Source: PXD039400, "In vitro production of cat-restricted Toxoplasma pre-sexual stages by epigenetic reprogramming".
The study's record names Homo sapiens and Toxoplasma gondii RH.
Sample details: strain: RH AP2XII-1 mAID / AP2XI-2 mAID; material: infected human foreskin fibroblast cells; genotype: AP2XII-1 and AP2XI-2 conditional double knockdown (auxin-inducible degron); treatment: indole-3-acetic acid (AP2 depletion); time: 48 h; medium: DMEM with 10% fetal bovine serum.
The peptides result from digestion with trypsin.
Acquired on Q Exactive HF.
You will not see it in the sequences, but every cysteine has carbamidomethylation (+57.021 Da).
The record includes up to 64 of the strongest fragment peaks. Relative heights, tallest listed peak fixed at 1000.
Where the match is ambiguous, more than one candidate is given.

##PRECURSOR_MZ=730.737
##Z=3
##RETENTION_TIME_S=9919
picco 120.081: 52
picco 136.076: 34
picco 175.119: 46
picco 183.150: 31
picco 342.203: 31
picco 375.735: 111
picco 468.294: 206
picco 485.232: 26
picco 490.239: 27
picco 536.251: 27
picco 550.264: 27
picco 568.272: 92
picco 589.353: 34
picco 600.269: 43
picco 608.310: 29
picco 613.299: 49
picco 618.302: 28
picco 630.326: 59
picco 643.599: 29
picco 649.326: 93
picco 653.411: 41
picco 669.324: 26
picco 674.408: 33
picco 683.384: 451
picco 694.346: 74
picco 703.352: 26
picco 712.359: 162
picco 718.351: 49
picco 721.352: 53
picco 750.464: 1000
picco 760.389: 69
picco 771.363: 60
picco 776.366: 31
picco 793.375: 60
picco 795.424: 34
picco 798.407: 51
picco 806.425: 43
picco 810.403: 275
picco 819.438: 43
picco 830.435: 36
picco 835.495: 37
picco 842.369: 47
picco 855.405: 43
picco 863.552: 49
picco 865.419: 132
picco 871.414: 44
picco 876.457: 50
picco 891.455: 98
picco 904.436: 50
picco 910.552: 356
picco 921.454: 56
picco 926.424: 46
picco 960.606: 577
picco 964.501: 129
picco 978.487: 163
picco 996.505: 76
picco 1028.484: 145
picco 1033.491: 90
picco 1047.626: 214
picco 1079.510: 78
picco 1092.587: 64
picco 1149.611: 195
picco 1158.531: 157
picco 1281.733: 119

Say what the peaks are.
* 175.119 = y1 +R
* 468.294 = y4 +PPV
* 653.411 = y6 +GK
* 750.464 = y7 +P
* 375.735 = y7++
* 863.552 = y8 +L
* 960.606 = y9 +P
* 1047.626 = y10 +S
* 1281.733 = y12 +SF
* 568.272 = b5
* 810.403 = b7 +LE
* 996.505 = b9 +VS
* 550.264 = b5-H2O
* 793.375 = b7-NH3
* 891.455 = b8-H2O
* 978.487 = b9-H2O
* 183.150 = a2
* 342.203 = internal LEV
* 120.081 = immonium F

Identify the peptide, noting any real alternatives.
PLNQDLEVSFSPLPGKPPVR
Reliability: 99%

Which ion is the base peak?
The peak at m/z 750.464 is y7: the last 7 residues (PGKPPVR), charge 1+.

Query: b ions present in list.
b5, b7 and b9.